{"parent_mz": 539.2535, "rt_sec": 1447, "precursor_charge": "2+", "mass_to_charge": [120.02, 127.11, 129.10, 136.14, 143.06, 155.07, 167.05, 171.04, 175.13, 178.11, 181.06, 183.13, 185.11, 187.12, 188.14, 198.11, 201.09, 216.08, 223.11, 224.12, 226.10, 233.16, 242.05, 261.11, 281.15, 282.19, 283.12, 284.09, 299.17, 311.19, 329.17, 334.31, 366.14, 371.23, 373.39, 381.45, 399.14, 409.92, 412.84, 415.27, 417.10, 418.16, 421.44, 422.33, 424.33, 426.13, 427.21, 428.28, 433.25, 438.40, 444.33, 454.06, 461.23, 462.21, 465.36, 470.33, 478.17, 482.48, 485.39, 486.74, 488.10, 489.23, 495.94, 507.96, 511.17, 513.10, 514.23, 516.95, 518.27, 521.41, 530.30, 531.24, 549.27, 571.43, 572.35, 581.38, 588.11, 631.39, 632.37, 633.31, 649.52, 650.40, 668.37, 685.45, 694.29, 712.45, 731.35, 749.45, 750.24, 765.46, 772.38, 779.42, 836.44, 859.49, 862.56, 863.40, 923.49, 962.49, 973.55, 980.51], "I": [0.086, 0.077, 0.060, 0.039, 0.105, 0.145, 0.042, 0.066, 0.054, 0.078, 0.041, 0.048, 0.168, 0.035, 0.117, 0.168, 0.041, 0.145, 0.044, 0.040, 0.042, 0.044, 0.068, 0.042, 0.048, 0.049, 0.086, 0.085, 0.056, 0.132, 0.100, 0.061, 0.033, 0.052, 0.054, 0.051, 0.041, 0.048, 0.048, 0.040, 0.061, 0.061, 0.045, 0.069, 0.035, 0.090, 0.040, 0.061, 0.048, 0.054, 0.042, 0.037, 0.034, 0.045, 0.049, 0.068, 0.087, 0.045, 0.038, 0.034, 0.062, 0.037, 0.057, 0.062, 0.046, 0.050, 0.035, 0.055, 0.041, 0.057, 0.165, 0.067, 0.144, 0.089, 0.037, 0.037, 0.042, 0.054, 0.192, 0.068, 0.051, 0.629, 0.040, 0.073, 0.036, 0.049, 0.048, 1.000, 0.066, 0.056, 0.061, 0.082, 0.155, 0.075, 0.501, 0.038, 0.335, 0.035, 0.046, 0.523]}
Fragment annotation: 120.02 = imm. F, 143.06 = b2, 185.11 = y1, 311.19 = y3-H2O, 329.17 = y3, 530.30 = p-H2O^2, 549.27 = b5, 731.35 = b7-H2O, 749.45 = b7, 836.44 = y7 or b8
Likeliest peptide: AAVC(cam)FAESGR(+10) (highly likely, 95%)
Modified residues: carbamidomethylation on C4 and a heavy SILAC label on R10 | Molecular formula: C38[13C]6H70N10[15N]4O15S | Theoretical neutral mass: 1076.4948 Da | Error: -2.2 ppm | Intensity explained: 23% | Cleavages seen: 4 of 9 | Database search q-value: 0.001 | Source protein: Zinc finger protein 518B (ZNF518B, Q9C0D4) | Residues: 509-518 | Protein's organism: Homo sapiens | Measured neutral mass: 1076.492 Da | Order not fixed by the main ion series: V3-F5, A6-E7, S8-G9

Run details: Organism of origin: Homo sapiens. Experimental condition: strain: HEK293 Flp-In T-REx; material: whole cell lysate; medium: SILAC DMEM high glucose with 10% dialyzed FBS; time: 72 h after siRNA transfection; silac mix: TRABD siRNA versus non-targeting siRNA. Proteolysis was carried out with trypsin. Data were collected with HCD fragmentation on Orbitrap Ascend. Fragment m/z values are accurate only to about 0.5.